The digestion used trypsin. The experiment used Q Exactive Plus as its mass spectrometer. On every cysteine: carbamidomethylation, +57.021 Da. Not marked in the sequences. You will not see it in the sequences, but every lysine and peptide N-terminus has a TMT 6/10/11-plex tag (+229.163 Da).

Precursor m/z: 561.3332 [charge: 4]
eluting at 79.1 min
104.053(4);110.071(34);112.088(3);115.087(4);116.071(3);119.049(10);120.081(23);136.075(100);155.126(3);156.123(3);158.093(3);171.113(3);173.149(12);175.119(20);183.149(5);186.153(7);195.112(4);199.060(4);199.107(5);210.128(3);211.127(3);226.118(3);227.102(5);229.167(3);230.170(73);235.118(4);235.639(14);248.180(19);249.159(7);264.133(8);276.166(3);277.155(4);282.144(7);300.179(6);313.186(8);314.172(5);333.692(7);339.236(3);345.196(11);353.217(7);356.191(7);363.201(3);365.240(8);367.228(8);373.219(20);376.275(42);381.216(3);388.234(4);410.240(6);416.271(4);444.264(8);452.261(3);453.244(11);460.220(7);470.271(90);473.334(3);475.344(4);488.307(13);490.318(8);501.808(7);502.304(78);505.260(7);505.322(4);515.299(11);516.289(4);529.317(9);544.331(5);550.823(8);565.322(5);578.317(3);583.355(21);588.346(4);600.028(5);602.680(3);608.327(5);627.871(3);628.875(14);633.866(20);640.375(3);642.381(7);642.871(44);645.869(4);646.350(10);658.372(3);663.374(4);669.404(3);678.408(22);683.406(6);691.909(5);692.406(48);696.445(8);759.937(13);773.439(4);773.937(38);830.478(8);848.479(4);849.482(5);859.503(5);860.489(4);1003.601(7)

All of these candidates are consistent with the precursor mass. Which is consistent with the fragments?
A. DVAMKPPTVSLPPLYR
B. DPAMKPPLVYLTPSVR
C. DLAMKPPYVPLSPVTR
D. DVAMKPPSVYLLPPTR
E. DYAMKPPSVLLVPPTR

D. Matches (b and y ions) = 8 for A, 2 for B, 5 for C, 17 for D and 6 for E.

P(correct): 0.99
Marked peaks: 136.075: imm. Y; 470.271: y4; 502.304: b5^2; 230.170: intact tag; 692.406: b9^2; 642.871: b8^2; 773.937: b10^2; 583.355: y5; 373.219: y3; 175.119: y1; 633.866: b8-18^2; 235.639: y4^2; 453.244: y4-17; 345.196: b1; 515.299: b3; 696.445: y6; 264.133: int PPS-18; 830.478: b11^2; 444.264: b2; 356.191: y3-17; 249.159: int YL-28; 1003.601: b5; 282.144: int PPS; 683.406: b9-18^2; 859.503: y7; 199.107: int PT; 104.053: imm. M; 195.112: int PP; 416.271: a2; 277.155: int YL; 452.261: y4-18; 276.166: y2; 381.216: int PPSV; 158.093: y1-17; 112.088: imm. R-17; 171.113: int VA